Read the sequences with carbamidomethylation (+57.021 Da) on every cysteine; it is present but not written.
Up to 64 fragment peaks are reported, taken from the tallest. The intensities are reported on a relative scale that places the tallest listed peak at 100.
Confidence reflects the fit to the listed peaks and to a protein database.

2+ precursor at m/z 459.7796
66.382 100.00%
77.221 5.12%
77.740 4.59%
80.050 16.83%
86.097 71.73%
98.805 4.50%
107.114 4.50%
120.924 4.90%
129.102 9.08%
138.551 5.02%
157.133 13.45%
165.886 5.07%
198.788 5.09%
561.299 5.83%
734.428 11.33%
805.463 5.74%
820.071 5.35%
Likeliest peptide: LAGFNLRK 90%
Precursor mass error: -0.0 ppm
Protein match: Phosphoglycerate kinase (pgk, A0A060HG26)
Position in protein: 173-180
Protein's organism: Nitrososphaera viennensis
Residues whose order the peaks leave open: G3-K8
Matched peaks:
66.382 100.00% unknown
77.221 5.12% unknown
77.740 4.59% unknown
80.050 16.83% unknown
86.097 71.73% immonium L/I
98.805 4.50% unknown
107.114 4.50% unknown
120.924 4.90% unknown
129.102 9.08% y1-H2O
138.551 5.02% unknown
157.133 13.45% a2
165.886 5.07% unknown
198.788 5.09% unknown
561.299 5.83% unknown
734.428 11.33% y6
805.463 5.74% y7
820.071 5.35% unknown

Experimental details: The sample was taken from Nitrososphaera viennensis EN76. Conditions of this sample: strain: EN76; material: cells; treatment: copper limitation (TETA chelator); time: 13 days; extract: TRIzol protein extract. The digesting enzyme was trypsin. Recorded on Q Exactive Plus. Processing: isotope clusters collapsed and converted to charge 1; other peaks left as measured.